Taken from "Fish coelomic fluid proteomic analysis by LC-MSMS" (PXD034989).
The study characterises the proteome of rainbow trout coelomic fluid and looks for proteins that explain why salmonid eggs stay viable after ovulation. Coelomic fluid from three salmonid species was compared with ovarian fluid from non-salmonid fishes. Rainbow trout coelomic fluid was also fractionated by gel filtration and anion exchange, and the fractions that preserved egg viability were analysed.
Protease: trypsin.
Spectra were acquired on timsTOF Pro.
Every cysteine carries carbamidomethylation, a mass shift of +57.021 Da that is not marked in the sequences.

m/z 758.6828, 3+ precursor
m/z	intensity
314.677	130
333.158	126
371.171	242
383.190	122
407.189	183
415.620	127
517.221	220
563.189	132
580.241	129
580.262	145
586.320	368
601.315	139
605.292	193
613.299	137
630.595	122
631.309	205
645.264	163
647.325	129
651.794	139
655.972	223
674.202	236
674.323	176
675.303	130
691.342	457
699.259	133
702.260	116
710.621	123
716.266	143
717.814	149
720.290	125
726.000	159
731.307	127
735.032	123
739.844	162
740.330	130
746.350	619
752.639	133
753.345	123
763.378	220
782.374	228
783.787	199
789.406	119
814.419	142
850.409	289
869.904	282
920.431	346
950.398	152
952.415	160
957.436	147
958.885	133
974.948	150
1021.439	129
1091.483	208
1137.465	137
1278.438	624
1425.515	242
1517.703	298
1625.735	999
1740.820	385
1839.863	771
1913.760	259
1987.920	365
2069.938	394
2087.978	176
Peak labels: 586.320 y6; 746.350 y7; 950.398 y9; 1021.439 y10; 739.844 y14^2; 1625.735 y15; 869.904 y16^2; 1839.863 y17; 920.431 y17^2; 2087.978 y19; 691.342 b13^2; 731.307 y14-NH3^2; 2069.938 y19-H2O; 631.309 b6-H2O; 383.190 internal-PEGV
Match: EGTFTLFDKVDAGM(ox)CGPEGVK
Estimated confidence: 99%
Mods: oxidation on M14; Elemental formula: C98H152N24O34S2; Theoretical neutral mass: 2273.0344 Da; Precursor mass error: -3.4 ppm; Share of listed intensity explained: 37%; Backbone bonds with an ion: 10 of 20; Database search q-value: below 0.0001; Measured neutral mass: 2273.027 Da